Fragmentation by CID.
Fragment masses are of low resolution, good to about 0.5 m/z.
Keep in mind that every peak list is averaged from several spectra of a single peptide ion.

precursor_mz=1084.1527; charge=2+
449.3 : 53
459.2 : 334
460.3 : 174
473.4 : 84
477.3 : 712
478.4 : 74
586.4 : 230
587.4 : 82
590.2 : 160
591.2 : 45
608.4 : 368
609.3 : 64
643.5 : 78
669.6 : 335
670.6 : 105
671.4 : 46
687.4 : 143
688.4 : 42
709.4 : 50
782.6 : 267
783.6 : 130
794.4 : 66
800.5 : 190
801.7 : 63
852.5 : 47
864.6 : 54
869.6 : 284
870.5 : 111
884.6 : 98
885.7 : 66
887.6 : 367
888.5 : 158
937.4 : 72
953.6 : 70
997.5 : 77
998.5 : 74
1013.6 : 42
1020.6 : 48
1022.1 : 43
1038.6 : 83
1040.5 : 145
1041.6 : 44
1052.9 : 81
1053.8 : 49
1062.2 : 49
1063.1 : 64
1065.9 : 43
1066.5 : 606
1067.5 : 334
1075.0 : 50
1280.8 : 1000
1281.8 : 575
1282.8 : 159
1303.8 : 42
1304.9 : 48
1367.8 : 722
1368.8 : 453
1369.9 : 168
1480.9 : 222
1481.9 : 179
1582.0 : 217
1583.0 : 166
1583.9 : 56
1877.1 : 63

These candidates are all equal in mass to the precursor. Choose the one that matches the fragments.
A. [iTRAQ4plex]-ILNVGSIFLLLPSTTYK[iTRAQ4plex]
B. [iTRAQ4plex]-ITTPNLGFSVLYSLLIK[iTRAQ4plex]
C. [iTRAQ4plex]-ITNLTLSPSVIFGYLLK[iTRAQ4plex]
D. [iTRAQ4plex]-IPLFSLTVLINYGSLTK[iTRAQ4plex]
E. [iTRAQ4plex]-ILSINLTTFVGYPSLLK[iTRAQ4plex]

Option C. In terms of matched b and y ions, the counts are 5 for A, 4 for B, 12 for C, 1 for D and 5 for E.

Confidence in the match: near certain
Peak assignments:
| m/z | ion |
|---|---|
| 473.4 | b3+ |
| 586.4 | b4+ |
| 587.4 | b4+ M+1 |
| 669.6 | b5-H2O+ |
| 670.6 | b5-H2O+ M+1 |
| 687.4 | b5+ |
| 688.4 | b5+ M+1 |
| 782.6 | b6-H2O+ or y13-H2O++ |
| 800.5 | b6+ |
| 801.7 | b6+ M+1 |
| 869.6 | b7-H2O+ |
| 884.6 | y6+ |
| 885.7 | y6+ M+1 |
| 887.6 | b7+ |
| 888.5 | b7+ M+1 |
| 1280.8 | y10+ |
| 1281.8 | y10+ M+1 |
| 1367.8 | y11+ |
| 1368.8 | y11+ M+1 |
| 1480.9 | y12+ |
| 1481.9 | y12+ M+1 |
| 1582.0 | y13+ |
| 1583.0 | y13+ M+1 |
| 1877.1 | b16+ |